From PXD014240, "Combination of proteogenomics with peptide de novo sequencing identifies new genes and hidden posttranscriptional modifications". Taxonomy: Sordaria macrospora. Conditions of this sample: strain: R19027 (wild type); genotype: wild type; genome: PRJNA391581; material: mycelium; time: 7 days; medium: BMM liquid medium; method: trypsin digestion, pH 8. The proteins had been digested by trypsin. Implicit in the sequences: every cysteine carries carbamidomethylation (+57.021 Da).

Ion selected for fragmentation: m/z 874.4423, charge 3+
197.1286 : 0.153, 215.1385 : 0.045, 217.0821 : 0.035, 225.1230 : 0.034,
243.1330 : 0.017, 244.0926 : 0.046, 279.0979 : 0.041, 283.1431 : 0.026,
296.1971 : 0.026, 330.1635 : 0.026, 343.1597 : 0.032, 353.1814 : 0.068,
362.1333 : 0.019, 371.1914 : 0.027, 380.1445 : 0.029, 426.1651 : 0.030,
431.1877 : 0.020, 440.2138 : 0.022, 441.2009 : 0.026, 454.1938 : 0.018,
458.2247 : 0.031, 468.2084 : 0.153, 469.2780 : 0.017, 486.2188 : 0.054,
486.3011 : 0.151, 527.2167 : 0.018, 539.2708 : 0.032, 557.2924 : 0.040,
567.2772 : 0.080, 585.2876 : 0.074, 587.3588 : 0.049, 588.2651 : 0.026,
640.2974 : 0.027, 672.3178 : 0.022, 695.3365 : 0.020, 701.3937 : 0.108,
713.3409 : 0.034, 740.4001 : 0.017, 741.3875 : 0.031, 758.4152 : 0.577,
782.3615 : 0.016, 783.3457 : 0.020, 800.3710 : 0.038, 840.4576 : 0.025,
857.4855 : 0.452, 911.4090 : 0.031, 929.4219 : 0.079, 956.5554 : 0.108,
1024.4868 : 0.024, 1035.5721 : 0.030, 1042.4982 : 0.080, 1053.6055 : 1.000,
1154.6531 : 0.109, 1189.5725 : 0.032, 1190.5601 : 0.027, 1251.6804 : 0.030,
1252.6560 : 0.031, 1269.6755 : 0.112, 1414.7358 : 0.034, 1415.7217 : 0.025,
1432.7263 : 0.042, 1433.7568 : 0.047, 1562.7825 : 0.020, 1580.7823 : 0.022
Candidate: ELQDVQSELFYDTPVVGNTPTLR, confident, 99%
Modified residues: none
Formula: C116H181N29O40
Error: +1.1 ppm
Matched intensity: 93%
Backbone bonds with an ion: 18 of 22
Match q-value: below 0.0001
Observed mass: 2620.305 Da
Order not fixed by the main ion series: E1-L2, P20-R23
Annotation:
| m/z | ion |
|---|---|
| 486.3011 | y4+ |
| 587.3588 | y5+ |
| 701.3937 | y6+ |
| 758.4152 | y7+ |
| 857.4855 | y8+ |
| 956.5554 | y9+ |
| 1053.6055 | y10+ |
| 1154.6531 | y11+ |
| 1269.6755 | y12+ |
| 1432.7263 | y13+ |
| 243.1330 | b2+ |
| 371.1914 | b3+ |
| 486.2188 | b4+ |
| 585.2876 | b5+ |
| 713.3409 | b6+ |
| 800.3710 | b7+ |
| 929.4219 | b8+ |
| 1042.4982 | b9+ |
| 1189.5725 | b10+ |
| 469.2780 | y4-NH3+ |
| 740.4001 | y7-H2O+ |
| 741.3875 | y7-NH3+ |
| 840.4576 | y8-NH3+ |
| 1251.6804 | y12-H2O+ |
| 1252.6560 | y12-NH3+ |
| 1414.7358 | y13-H2O+ |
| 1415.7217 | y13-NH3+ |
| 1562.7825 | y14-NH3+ |
| 225.1230 | b2-H2O+ |
| 353.1814 | b3-H2O+ |
| 468.2084 | b4-H2O+ |
| 567.2772 | b5-H2O+ |
| 695.3365 | b6-H2O+ |
| 782.3615 | b7-H2O+ |
| 783.3457 | b7-NH3+ |
| 911.4090 | b8-H2O+ |
| 1024.4868 | b9-H2O+ |
| 215.1385 | a2+ |
| 458.2247 | a4+ |
| 557.2924 | a5+ |
| 197.1286 | int(PV) |
| 217.0821 | int(SE) |
| 244.0926 | int(QD) |
| 279.0979 | int(YD) |
| 296.1971 | int(PVV) |
| 330.1635 | int(SEL) |
| 343.1597 | int(QDV) |
| 362.1333 | int(YDT-H2O) |
| 380.1445 | int(YDT) |
| 426.1651 | int(FYD) |
| 527.2167 | int(FYDT) |